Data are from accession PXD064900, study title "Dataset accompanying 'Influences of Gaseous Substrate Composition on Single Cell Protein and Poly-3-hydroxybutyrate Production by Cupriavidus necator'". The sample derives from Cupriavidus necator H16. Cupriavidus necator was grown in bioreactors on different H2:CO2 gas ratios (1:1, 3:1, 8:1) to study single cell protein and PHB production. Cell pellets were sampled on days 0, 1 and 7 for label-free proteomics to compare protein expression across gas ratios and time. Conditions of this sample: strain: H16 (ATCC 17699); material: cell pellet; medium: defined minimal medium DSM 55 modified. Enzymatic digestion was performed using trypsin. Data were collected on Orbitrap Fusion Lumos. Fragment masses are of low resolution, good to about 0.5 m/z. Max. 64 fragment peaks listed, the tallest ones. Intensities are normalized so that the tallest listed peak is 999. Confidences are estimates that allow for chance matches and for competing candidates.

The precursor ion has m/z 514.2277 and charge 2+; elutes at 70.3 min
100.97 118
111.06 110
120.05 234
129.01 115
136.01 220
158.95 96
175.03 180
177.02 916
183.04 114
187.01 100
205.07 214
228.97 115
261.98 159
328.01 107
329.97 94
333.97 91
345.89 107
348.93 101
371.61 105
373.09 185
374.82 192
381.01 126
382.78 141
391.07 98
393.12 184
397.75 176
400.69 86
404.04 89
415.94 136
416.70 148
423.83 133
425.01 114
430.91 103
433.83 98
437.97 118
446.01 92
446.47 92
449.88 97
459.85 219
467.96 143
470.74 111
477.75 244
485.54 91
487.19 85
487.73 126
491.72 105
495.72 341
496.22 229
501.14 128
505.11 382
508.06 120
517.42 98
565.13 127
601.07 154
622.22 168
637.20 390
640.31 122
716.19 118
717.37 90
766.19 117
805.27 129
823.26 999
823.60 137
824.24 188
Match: GFGEEDFAR
Assignment confidence: 0.99
PTMs: none
Calculated mass: 1026.4407 Da
Bonds covered: 6 of 8
Precursor neutral mass: 1026.441 Da
Order not shown by the fragments: G1-F2, F7-A8
Assigned peaks: {"y1+": 175.03, "y3+": 393.12, "y4+": 508.06, "y5+": 637.20, "y6+": 766.19, "y7+": 823.26, "b2+": 205.07, "b3+": 261.98, "b4+": 391.07, "y7-H2O+": 805.27, "b2-H2O+": 187.01, "b4-H2O+": 373.09, "a2+": 177.02, "precursor-H2O++": 505.11, "immonium F": 120.05}